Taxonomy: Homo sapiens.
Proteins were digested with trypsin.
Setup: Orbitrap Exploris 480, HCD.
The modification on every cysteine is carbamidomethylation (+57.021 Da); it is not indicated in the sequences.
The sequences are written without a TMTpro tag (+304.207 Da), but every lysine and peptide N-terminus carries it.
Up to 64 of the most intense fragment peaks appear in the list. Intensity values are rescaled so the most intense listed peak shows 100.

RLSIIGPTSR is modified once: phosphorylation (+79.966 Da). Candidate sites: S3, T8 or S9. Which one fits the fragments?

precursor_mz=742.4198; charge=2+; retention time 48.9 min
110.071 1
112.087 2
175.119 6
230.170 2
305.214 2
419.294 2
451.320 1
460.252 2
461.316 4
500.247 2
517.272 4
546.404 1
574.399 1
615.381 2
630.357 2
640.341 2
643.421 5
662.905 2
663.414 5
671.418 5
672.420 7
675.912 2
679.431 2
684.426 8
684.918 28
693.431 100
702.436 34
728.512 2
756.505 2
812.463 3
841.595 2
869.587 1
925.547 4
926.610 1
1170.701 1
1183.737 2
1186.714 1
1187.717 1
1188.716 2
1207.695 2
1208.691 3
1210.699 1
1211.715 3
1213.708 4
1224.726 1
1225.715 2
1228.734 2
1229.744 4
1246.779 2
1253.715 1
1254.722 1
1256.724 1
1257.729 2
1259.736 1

Take y4 at 460.252, y5 at 517.272 and y6 at 630.357: this evidence fits S3 and not T8. Checked against y4 at 460.252, y5 at 517.272 and y6 at 630.357: S3 fits, no fit for S9. Modified at S3: RLS(ph)IIGPTSR.

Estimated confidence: very strong, 99%
Assignments:
693.43,precursor-H3PO4²⁺
175.12,y1
643.42,b3-H3PO4
925.55,y9-H3PO4
517.27,y5
461.32,b1
812.46,y8-H3PO4
630.36,y6
112.09,imm. R-NH3
756.51,b4-H3PO4
460.25,y4
305.21,tag ion
500.25,y5-NH3
546.40,a2
869.59,b5-H3PO4
574.40,b2
926.61,b6-H3PO4